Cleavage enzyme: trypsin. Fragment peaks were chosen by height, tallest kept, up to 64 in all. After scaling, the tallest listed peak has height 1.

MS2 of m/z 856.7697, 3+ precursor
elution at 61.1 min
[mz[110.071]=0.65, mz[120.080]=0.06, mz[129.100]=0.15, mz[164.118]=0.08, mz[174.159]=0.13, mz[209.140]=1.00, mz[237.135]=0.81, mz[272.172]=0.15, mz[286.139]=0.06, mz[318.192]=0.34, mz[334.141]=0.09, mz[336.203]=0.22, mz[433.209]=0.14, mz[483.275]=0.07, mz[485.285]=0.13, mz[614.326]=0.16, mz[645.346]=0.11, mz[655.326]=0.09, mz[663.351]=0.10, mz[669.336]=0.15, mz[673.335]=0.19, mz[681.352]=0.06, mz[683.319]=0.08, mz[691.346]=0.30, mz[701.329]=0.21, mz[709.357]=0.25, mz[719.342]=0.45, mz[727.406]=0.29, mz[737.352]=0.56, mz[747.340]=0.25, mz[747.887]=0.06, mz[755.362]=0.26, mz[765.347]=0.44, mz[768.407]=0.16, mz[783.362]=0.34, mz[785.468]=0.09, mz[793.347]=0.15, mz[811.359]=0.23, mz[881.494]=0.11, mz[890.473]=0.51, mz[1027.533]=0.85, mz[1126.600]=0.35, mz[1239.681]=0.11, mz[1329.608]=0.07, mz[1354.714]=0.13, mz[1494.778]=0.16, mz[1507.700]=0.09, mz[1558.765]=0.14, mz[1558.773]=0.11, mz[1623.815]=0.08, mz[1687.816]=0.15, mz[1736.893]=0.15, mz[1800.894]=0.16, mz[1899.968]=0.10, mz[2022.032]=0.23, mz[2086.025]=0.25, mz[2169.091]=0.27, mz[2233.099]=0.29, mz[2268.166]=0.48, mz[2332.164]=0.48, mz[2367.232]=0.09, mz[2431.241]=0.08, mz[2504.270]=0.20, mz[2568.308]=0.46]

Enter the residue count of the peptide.
The peptide is 22 residues long.

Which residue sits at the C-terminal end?
Arginine, R.

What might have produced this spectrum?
{"HVVFGEVLEGM(+15.99)DIVHYIENVPR": "99%"}

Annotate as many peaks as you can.
209.140 [a2], 1027.533 [y8], 237.135 [b2], 110.071 [imm(H)], 890.473 [y7], 2268.166 [y20-CH4SO], 2332.164 [y20], 2568.308 [prec], 1126.600 [y9], 318.192 [b3-H2O], 727.406 [y6], 2233.099 [y19], 2169.091 [y19-CH4SO], 2086.025 [y18], 2022.032 [y18-CH4SO], 336.203 [b3], 768.407 [b7], 614.326 [y5], 1494.778 [y13-CH4SO], 1800.894 [y15], 1736.893 [y15-CH4SO], 272.172 [y2], 669.336 [b6], 1687.816 [y14], 433.209 [internal VFGE], 1558.765 [y13], 1354.714 [y11], 485.285 [y4], 1239.681 [y10], 881.494 [b8], 1899.968 [y16], 2367.232 [y21-CH4SO], 334.141 [internal FGE], 1623.815 [y14-CH4SO], 2431.241 [y21], 1329.608 [b12], 483.275 [b4], 286.139 [internal GEV], 120.080 [imm(F)]

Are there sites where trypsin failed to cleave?
None.

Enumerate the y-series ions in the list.
y2, y4, y5, y6, y7, y8, y9, y10, y11, y13, y14, y15, y16, y18, y19, y20 and y21.